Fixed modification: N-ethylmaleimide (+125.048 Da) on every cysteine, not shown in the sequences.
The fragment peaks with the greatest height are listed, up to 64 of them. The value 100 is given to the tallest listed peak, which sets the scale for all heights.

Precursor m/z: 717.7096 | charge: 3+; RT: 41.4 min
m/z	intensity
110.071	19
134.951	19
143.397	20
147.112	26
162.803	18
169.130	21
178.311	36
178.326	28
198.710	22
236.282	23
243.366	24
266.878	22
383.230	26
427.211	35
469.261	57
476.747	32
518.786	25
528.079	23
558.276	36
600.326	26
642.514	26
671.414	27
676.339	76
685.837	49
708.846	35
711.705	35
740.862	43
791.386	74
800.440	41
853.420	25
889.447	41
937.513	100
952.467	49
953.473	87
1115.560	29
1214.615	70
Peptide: PRPDTQTGVYVHETPVQVK
Certainty: firm
Calculated mass: 2150.1120 Da | Intensity explained: 71% | Cleavages seen: 10 of 18 | Measured neutral mass: 2150.107 Da | Peptide ends: one end was not made by the enzyme
Interpreted peaks:
110.071	19	imm H
134.951	19	unknown
143.397	20	unknown
147.112	26	y1
162.803	18	unknown
169.130	21	unknown
178.311	36	unknown
178.326	28	unknown
198.710	22	unknown
236.282	23	unknown
243.366	24	unknown
266.878	22	unknown
383.230	26	unknown
427.211	35	b8^2+
469.261	57	y8^2+
476.747	32	b9^2+
518.786	25	y9^2+
528.079	23	unknown
558.276	36	b10^2+
600.326	26	y10^2+
642.514	26	unknown
671.414	27	y6
676.339	76	b12^2+
685.837	49	unknown
708.846	35	unknown
711.705	35	precursor-H2O^3+
740.862	43	b13^2+
791.386	74	b14^2+
800.440	41	y7
853.420	25	b8
889.447	41	b16^2+
937.513	100	y8
952.467	49	b9
953.473	87	b17^2+
1115.560	29	b10
1214.615	70	b11

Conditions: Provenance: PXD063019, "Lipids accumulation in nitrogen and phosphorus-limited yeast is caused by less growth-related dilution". The study covers Yarrowia lipolytica and Rhodotorula toruloides. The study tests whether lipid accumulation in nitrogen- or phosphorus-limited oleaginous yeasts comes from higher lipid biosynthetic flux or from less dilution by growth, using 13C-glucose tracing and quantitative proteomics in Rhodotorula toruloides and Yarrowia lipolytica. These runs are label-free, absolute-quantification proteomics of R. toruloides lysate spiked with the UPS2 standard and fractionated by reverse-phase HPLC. Recorded for this sample: strain: IFO0880; material: cells; method: label-free data-dependent acquisition, Orbitrap Fusion Lumos. The digest was prepared with trypsin. Ions fragmented via HCD.